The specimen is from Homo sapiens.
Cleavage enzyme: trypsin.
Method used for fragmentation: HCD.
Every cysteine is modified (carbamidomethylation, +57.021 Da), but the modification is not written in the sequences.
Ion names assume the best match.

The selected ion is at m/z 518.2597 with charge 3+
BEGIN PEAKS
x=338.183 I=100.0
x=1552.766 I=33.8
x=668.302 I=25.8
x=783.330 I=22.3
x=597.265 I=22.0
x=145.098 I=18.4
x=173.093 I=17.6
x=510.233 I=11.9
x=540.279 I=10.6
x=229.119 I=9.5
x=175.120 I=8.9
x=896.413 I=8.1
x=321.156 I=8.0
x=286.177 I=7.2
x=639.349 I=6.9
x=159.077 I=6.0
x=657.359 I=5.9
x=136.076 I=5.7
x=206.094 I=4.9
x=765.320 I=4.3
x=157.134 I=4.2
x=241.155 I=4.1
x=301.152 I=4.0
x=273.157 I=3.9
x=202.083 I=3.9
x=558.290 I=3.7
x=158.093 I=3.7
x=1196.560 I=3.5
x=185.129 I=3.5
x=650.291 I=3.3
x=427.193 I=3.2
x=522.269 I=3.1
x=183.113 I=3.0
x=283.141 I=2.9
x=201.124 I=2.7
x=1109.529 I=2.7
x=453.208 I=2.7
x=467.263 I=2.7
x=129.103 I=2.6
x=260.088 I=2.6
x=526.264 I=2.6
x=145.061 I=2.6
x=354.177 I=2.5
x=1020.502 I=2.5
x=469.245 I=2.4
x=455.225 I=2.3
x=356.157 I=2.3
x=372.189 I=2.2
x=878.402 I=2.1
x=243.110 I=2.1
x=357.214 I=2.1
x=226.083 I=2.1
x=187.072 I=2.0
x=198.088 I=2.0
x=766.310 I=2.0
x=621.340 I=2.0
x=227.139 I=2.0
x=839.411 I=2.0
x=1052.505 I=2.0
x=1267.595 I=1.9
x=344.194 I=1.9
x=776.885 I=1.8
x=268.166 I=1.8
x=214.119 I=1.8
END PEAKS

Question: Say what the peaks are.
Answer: y2 = 338.18, precursor = 1552.77, y6 = 668.30, y7 = 783.33, y5 = 597.27, a2 = 145.10, b2 = 173.09, y4 = 510.23, b7-H2O = 540.28, LD internal = 229.12, y1 = 175.12, y8 = 896.41, y2-NH3 = 321.16, b3 = 286.18, b8-H2O = 639.35, AS internal = 159.08, b8 = 657.36, imm(Y) = 136.08, y7-H2O = 765.32, AL-CO internal = 157.13, SGGV internal = 301.15, SGG internal = 202.08, b7 = 558.29, y1-NH3 = 158.09, y12 = 1196.56, AL internal = 185.13, y6-H2O = 650.29, LD-CO internal = 201.12, y11 = 1109.53, y3 = 453.21, SGD internal = 260.09, SG internal = 145.06, y8-H2O = 878.40, b4 = 357.21, DA internal = 187.07, y7-NH3 = 766.31, y10 = 1052.51, y13 = 1267.60, precursor++ = 776.89, b3-H2O = 268.17, GGV internal = 214.12

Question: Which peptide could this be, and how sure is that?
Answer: TALASGGVLDASGDYR (0.99)

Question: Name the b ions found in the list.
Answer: b2, b3, b4, b7 and b8.

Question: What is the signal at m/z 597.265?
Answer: The identity of the m/z 597.265 peak is y5: the last 5 residues (SGDYR), charge 1+.